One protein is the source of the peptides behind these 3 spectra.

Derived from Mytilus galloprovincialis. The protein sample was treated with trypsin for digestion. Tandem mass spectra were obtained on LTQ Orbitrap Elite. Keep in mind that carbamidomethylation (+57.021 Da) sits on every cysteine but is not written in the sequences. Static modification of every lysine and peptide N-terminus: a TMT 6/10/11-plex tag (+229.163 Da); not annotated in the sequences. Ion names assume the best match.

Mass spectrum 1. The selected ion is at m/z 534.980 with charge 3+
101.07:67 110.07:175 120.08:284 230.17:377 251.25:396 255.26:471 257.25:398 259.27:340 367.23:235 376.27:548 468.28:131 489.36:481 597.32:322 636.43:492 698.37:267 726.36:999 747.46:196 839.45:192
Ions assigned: y1 at 376.27 | y2 at 489.36 | y3 at 636.43 | b1 at 367.23 | b2 at 468.28 | b3 at 597.32 | b4 at 726.36 | b5 at 839.45 | y4-NH3 at 747.46 | a4 at 698.37 | Imm-Q at 101.07 | Imm-H at 110.07 | Imm-F at 120.08 | whole tag at 230.17
Peptide call: HTEEIQFLK
Certainty: 99%

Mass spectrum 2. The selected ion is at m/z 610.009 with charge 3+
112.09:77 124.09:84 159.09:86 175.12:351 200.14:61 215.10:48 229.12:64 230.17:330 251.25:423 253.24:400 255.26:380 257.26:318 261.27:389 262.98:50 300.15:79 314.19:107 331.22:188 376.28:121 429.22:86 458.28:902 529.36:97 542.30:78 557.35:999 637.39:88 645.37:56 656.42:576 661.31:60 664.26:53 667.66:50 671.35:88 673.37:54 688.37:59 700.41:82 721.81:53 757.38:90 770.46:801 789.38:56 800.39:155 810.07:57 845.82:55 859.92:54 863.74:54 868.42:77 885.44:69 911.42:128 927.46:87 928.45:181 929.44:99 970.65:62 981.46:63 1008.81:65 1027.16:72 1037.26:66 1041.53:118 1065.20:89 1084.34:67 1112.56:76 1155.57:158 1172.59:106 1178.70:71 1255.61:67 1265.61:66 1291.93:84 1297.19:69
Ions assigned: y1 at 175.12 | y2 at 331.22 | y5 at 688.37 | b2 at 458.28 | b3 at 557.35 | b4 at 656.42 | b5 at 770.46 | y2-NH3 at 314.19 | y3-NH3 at 429.22 | y4-NH3 at 542.30 | y5-NH3 at 671.35 | y6-NH3 at 800.39 | y7-H2O at 927.46 | y7-NH3 at 928.45 | y8-NH3 at 1041.53 | y9-NH3 at 1155.57 | a3 at 529.36 | internal DV at 215.10 | internal LD at 229.12 | Imm-R-NH3 at 112.09 | whole tag at 230.17
Peptide call: LDVVNLQEELDRR
Certainty: 99%

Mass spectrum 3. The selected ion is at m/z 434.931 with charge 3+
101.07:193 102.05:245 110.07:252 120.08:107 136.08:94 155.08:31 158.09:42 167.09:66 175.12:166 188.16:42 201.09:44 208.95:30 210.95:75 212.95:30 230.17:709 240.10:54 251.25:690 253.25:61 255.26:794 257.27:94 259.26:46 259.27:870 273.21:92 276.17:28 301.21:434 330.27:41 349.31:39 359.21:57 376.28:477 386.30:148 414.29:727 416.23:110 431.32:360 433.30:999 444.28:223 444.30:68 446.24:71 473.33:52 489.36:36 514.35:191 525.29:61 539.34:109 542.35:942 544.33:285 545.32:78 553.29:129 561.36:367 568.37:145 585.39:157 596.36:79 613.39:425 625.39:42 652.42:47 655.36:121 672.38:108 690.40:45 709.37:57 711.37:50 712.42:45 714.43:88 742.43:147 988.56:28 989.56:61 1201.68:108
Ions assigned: y1 at 376.28 | y2 at 433.30 | y3 at 561.36 | y4 at 690.40 | b1 at 301.21 | b2 at 414.29 | b3 at 542.35 | b4 at 613.39 | b5 at 742.43 | y3-NH3 at 544.33 | y4-H2O at 672.38 | b4-NH3 at 596.36 | a1 at 273.21 | a2 at 386.30 | a3 at 514.35 | a4 at 585.39 | a5 at 714.43 | internal AE at 201.09 | Imm-Q at 101.07 | Imm-E at 102.05 | whole tag at 230.17
Peptide call: ALQAEQGK
Certainty: 99%

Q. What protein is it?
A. Dynein light intermediate chain, axonemal (MGAL_10B056931, A0A8B6HSL7).

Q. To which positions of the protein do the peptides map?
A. LDVVNLQEELDRR (96-108), ALQAEQGK (178-185), HTEEIQFLK (231-239).

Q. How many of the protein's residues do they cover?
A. They cover 30 of 258 residues (12%).